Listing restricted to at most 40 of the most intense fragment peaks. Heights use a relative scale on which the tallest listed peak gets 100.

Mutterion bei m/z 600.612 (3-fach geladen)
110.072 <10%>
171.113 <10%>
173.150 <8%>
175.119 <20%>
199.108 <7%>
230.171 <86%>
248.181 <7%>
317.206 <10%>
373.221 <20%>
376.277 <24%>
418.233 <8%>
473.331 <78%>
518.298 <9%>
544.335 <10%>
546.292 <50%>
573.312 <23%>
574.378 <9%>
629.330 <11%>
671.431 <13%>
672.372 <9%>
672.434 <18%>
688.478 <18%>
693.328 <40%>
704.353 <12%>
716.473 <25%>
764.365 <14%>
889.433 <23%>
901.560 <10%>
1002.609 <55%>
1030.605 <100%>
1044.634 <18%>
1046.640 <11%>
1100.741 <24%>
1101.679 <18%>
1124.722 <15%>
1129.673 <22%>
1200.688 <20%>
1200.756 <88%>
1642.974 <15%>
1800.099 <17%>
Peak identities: {"y1": 175.119, "cleaved tag": 230.171, "b2": 418.233, "a3": 518.298, "b3": 546.292, "y5": 573.312, "b4-64": 629.330, "b4": 693.328, "y6": 704.353, "b5": 764.365, "y9": 889.433}
Matches:
1. [TMT6plex]-MGQM[Oxidation]AM[Oxidation]GGAMGINNR, 99%
Mods: a TMT 6/10/11-plex tag on the N-terminus, oxidation on M4 and oxidation on M6
Explained intensity: 30%
Bond coverage: 8 of 14
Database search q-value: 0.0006
Order taken from the database: M1-G2, G7-A9, G11-N14

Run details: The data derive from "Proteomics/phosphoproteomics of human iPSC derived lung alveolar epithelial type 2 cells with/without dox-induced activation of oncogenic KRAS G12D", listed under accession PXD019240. In terms of species, the sample is from Homo sapiens. The peptides result from digestion with trypsin. Acquired on Q Exactive HF-X. Peaks come from MaxQuant's processed lists, in which most multiply charged fragments are given as 1+.